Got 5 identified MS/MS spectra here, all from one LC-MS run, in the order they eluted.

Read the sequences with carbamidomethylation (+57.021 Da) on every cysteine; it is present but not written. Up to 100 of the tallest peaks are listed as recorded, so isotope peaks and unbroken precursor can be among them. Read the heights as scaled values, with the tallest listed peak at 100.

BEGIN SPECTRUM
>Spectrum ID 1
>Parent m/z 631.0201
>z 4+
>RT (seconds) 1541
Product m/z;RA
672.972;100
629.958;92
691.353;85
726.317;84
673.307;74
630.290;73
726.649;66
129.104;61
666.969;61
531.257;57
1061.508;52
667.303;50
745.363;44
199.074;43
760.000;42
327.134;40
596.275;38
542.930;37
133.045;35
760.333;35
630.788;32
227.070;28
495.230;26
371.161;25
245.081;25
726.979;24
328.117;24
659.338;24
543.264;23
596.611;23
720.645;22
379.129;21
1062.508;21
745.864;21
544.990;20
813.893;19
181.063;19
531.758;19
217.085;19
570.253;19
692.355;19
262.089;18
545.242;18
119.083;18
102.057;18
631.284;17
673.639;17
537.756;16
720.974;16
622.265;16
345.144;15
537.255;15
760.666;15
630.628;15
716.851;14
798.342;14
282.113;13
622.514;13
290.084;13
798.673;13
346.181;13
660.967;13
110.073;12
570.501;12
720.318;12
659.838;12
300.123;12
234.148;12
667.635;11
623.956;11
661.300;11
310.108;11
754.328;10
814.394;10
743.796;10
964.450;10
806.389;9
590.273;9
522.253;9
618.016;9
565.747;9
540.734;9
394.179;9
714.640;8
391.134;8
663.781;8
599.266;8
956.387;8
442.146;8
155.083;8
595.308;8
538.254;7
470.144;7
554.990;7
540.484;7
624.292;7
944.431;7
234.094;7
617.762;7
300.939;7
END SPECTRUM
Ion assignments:
691.353: y6
129.104: y1-H2O
531.257: y10++
1061.508: y10
133.045: immonium C(cam)
227.070: b2-H2O
495.230: y4
371.161: internal PGTD
245.081: b2
328.117: b3-H2O
659.338: y13++
1062.508: y10 M+1
531.758: y10++ M+1
217.085: a2
692.355: y6 M+1
102.057: a1
346.181: y6++
110.073: immonium H
659.838: y13++ M+1
234.148: y2
964.450: y9
806.389: y7
522.253: y10-H2O++
394.179: y3
391.134: internal TCE
595.308: y11++
Proposed peptide: EDTCETCHGNGAKPGTDPVTCSK (0.90)
Precursor error: +7.8 ppm
Source protein: Chaperone protein DnaJ (dnaJ, A0AAW9K179)
Protein's organism: Carnobacterium maltaromaticum
Measured neutral mass: 2520.051 Da

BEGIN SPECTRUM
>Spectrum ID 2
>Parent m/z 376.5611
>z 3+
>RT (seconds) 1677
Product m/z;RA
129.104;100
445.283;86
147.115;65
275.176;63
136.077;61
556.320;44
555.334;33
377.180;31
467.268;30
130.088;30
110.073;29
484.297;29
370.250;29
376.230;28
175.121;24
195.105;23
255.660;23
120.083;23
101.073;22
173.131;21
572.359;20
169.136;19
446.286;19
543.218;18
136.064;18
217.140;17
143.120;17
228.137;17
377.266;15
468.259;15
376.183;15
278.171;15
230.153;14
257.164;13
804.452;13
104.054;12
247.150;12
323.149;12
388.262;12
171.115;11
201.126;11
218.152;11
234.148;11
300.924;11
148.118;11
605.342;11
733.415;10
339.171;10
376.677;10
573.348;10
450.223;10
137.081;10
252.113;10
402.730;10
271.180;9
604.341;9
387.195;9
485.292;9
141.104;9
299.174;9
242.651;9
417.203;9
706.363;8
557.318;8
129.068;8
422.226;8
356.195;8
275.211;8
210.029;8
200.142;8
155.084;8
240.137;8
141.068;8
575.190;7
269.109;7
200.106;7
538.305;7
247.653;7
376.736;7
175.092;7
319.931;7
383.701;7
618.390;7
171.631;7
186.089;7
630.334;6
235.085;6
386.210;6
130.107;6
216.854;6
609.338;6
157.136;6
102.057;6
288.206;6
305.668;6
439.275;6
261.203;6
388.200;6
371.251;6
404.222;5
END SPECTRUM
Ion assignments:
129.104: y1-H2O
445.283: y5
147.115: y1
275.176: y3
556.320: y6-NH3
555.334: b6
467.268: b5-NH3
130.088: y1-NH3
484.297: b5
370.250: b4
120.083: b3-H2O++
101.073: immonium Q
446.286: y5 M+1
228.137: internal GIG
278.171: b6++
257.164: b3
388.262: y4
201.126: y2-NH3
218.152: y2
148.118: y1 M+1
573.348: y6
299.174: internal LNA
242.651: b5++
557.318: y6-NH3 M+1
356.195: internal AGLN
200.142: b2
240.137: b3-NH3
538.305: b6-NH3
130.107: y1-H2O M+1
371.251: b4 M+1
Proposed peptide: KAGLNAQGIGAK (0.99)
Precursor error: +13.8 ppm
Source protein: YdcF family protein (RAK27_09555, A0AAW9JWC0)
Protein's organism: Carnobacterium maltaromaticum
Measured neutral mass: 1126.661 Da

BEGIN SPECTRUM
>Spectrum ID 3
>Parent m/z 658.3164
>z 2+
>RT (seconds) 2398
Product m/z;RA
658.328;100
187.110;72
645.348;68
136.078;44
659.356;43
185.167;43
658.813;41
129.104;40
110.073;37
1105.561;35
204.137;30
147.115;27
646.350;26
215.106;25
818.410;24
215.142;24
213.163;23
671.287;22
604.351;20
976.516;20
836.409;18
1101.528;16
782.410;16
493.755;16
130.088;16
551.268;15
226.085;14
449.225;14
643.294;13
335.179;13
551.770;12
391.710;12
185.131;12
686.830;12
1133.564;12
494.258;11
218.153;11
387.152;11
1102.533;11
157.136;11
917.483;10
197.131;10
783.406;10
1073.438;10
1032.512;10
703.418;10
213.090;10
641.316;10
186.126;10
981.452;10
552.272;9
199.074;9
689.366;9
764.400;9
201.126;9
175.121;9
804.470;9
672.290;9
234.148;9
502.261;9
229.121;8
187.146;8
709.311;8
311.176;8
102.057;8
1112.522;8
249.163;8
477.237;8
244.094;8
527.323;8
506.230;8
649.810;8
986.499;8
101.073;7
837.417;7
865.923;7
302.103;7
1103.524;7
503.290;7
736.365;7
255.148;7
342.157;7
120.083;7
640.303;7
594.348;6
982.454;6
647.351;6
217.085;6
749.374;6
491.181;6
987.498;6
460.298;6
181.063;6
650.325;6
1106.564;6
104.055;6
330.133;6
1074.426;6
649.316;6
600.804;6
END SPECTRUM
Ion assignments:
187.110: a2
645.348: y6
129.104: y1-H2O
110.073: immonium H
204.137: y2
147.115: y1
646.350: y6 M+1
215.106: b2
671.287: b6
1101.528: y10
782.410: y7
493.755: y9++
130.088: y1-NH3
551.268: y10++
449.225: y4
643.294: a6
335.179: y3
551.770: y10++ M+1
391.710: y7++
494.258: y9++ M+1
387.152: b4
1102.533: y10 M+1
186.126: y2-H2O
981.452: b9
552.272: y10++ M+2
672.290: b6 M+1
311.176: internal PVN
649.810: prec-NH3++
986.499: y9
120.083: immonium F
982.454: b9 M+1
647.351: y6 M+2
987.498: y9 M+1
104.055: immonium M
330.133: b3
649.316: prec-H2O++
600.804: y11++
Proposed peptide: DVDGFHPVNMGK (0.99)
Precursor error: +11.8 ppm
Measured neutral mass: 1314.618 Da

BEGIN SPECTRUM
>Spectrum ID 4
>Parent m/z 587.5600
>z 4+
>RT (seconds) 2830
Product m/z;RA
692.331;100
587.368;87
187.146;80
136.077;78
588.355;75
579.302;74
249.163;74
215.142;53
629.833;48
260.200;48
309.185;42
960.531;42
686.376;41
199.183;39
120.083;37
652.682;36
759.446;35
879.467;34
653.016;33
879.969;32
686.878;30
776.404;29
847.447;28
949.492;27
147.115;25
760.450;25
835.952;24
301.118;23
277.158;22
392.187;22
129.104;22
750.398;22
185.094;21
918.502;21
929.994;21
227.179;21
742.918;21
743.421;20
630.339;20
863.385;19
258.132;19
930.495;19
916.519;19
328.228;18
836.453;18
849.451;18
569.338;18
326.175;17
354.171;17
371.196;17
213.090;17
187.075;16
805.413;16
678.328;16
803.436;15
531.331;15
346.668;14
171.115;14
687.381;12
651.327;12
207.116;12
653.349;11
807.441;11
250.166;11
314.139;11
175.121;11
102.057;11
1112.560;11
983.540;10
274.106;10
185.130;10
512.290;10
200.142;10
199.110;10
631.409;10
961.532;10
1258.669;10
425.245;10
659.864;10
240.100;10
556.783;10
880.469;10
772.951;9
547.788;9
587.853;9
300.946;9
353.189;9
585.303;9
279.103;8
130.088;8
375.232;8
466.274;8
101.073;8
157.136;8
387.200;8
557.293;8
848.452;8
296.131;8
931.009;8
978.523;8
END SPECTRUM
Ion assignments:
136.077: immonium Y
249.163: a2
629.833: y10++
260.200: y2
686.376: y11++
120.083: immonium F
652.682: y17+++
879.467: y15++
653.016: y17+++ M+1
879.969: y15++ M+1
686.878: y11++ M+1
147.115: y1
835.952: y14++
277.158: b2
392.187: b3
129.104: y1-H2O
929.994: y16++
742.918: y12++
743.421: y12++ M+1
630.339: y10++ M+1
863.385: b8
930.495: y16++ M+1
836.453: y14++ M+1
687.381: y11++ M+2
653.349: y17+++ M+2
807.441: y13++
250.166: a2 M+1
314.139: internal DPT
102.057: immonium E
274.106: internal SGE
512.290: y4
1258.669: y10
880.469: y15++ M+2
547.788: y9-NH3++
130.088: y1-NH3
375.232: y3
101.073: immonium Q
296.131: internal DPT-H2O
978.523: y17++
Proposed peptide: LYDPTSGEIIFQDKEVHDIK (0.99)
Precursor error: +15.6 ppm
Source protein: ATP-binding cassette domain-containing protein (RAK27_07300, A0AAW9JS76)
Protein's organism: Carnobacterium maltaromaticum
Measured neutral mass: 2346.211 Da
Probably mixed in: QEIIPSMMAR, charge 2, m/z 588.31; its peaks: y1 175.121, b3 371.196, y6 692.331, y7 805.413, y8 918.502

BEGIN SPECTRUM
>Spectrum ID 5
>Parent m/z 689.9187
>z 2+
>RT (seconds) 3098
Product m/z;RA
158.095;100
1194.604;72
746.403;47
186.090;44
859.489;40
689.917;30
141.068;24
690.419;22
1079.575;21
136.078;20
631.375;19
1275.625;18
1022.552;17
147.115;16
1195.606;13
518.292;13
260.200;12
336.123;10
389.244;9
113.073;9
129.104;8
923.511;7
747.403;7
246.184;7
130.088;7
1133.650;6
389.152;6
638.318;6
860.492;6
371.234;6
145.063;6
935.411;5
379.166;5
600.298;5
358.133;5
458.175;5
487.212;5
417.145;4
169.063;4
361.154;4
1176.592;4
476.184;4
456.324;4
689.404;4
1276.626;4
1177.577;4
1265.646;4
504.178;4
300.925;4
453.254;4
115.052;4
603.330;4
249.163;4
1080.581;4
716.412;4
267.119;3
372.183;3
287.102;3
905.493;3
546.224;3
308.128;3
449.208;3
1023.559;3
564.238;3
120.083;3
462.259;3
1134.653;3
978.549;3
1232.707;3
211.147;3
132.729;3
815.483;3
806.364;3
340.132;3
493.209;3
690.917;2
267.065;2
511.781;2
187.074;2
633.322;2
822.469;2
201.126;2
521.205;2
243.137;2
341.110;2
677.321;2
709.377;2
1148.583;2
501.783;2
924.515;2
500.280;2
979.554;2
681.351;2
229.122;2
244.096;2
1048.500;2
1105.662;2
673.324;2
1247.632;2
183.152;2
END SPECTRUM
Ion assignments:
689.917: prec++
690.419: prec++ M+1
136.078: immonium Y
147.115: y1
129.104: y1-H2O
923.511: b7
246.184: y2
130.088: y1-NH3
1133.650: b9
456.324: y4
453.254: b7-H2O++
905.493: b7-H2O
120.083: immonium F
462.259: b7++
1134.653: b9 M+1
690.917: prec++ M+2
822.469: b6
709.377: b5
501.783: b8-H2O++
924.515: b7 M+1
1105.662: a9
Proposed peptide: RFYEIITPLVK (0.90)
Precursor error: +15.1 ppm
Source protein: Glucosamine-6-phosphate deaminase (RAK27_16005, A0AAW9K614)
Protein's organism: Carnobacterium maltaromaticum
Measured neutral mass: 1377.823 Da
Probably mixed in: DNGLYVIGIGNSR, charge 2, m/z 689.37; its peaks: b3 287.102, y6 603.330, y7 716.412, y8 815.483, y9 978.549

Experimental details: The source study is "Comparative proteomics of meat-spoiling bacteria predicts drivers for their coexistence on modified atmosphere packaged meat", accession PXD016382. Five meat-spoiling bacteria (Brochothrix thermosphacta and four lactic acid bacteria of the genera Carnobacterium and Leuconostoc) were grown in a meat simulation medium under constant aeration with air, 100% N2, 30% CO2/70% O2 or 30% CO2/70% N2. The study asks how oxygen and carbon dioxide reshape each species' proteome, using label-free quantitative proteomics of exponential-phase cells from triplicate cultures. Digestion: trypsin. The instrument in this experiment was Q Exactive HF-X; ions were fragmented by HCD.